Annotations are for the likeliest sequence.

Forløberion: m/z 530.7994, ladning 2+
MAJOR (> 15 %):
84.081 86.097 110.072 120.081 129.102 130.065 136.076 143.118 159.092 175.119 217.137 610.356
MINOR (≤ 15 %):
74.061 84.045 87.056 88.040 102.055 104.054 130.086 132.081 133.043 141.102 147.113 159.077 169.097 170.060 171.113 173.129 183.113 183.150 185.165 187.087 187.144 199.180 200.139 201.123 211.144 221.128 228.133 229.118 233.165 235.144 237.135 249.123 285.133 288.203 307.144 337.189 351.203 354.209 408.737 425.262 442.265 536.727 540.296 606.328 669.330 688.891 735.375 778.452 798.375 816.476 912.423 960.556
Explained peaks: 84.081 -> imm(K-NH3) | 86.097 -> imm(L/I) | 104.054 -> imm(M) | 129.102 -> y1-H2O | 130.086 -> y1-NH3 | 133.043 -> imm(C(cam)) | 147.113 -> y1 | 217.137 -> a2 | 307.144 -> y2 | 351.203 -> y6-H2O^2+ | 408.737 -> y7^2+ | 606.328 -> y5
Putative peptide: MLPISIVC[Carbamidomethyl]K
Confidence in the match: 99%
Next best: none
Molecular formula: C47H85N11O12S2
Mass error: +2.1 ppm
Bonds covered: 4 of 8
Source protein: THUMP domain-containing protein (100113661, A0A7M7IVQ8)
Position in protein: 212-220
Organism: Nasonia vitripennis
Residues the ladder does not order: M1-L2, P3-I4, S5-V7

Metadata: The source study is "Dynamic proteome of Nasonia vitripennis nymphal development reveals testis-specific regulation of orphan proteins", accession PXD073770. Sample origin: Nasonia vitripennis. Cleaved with trypsin. Which instrument? Q Exactive HF.